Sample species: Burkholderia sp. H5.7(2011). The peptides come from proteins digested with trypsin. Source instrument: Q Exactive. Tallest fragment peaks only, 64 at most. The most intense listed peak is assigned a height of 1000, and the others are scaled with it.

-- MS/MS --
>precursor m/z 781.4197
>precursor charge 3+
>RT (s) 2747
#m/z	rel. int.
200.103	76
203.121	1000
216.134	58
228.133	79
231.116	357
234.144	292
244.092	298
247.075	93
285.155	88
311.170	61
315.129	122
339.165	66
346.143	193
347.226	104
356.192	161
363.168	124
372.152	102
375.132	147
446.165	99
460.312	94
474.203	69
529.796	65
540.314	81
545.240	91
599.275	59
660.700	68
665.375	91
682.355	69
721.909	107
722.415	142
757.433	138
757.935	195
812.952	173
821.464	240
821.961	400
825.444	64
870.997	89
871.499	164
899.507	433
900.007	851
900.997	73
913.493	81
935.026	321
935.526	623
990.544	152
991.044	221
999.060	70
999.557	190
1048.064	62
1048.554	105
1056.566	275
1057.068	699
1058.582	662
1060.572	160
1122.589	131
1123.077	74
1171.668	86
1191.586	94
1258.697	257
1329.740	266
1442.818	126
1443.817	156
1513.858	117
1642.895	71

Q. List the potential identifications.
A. VMDQAGVQALASIPSREELLSK [almost certain, 99%]

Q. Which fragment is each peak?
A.
m/z 203.121: a_2
m/z 900.007: y_17²⁺ isotope
m/z 1058.582: y_9
m/z 935.526: y_18²⁺ isotope
m/z 899.507: y_17²⁺
m/z 821.961: y_15²⁺ isotope
m/z 231.116: b_2
m/z 935.026: y_18²⁺
m/z 244.092: internal DQ
m/z 234.144: y_2
m/z 1056.566: y_20²⁺
m/z 1329.740: y_12
m/z 1258.697: y_11
m/z 821.464: y_15²⁺
m/z 991.044: y_19-NH3²⁺ isotope
m/z 757.935: y_14²⁺ isotope
m/z 346.143: b_3
m/z 812.952: y_15-NH3²⁺
m/z 871.499: y_16²⁺ isotope
m/z 356.192: internal QAGV
m/z 1443.817: y_13 isotope
m/z 990.544: y_19-NH3²⁺
m/z 375.132: internal MDQ
m/z 722.415: y_13²⁺ isotope
m/z 757.433: y_14²⁺
m/z 1442.818: y_13
m/z 315.129: internal DQA
m/z 1513.858: y_14
m/z 721.909: y_13²⁺
m/z 347.226: y_3
m/z 372.152: internal DQAG
m/z 460.312: y_4
m/z 247.075: internal MD
m/z 665.375: y_12²⁺
m/z 545.240: b_5
m/z 870.997: y_16²⁺
m/z 285.155: internal GVQ
m/z 1171.668: y_10
m/z 228.133: internal VQ
m/z 200.103: internal QA
m/z 999.060: y_19²⁺
m/z 474.203: b_4
m/z 529.796: y_9²⁺
m/z 1048.064: y_20-NH3²⁺
m/z 599.275: internal PSREE
m/z 216.134: y_2-H2O

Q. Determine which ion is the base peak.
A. What appears at m/z 203.121 is a_2, namely the first 2 residues (VM), charge 1+, minus CO.

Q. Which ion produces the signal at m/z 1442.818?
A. m/z 1442.818 = y_13; the last 13 residues (LASIPSREELLSK), charge 1+.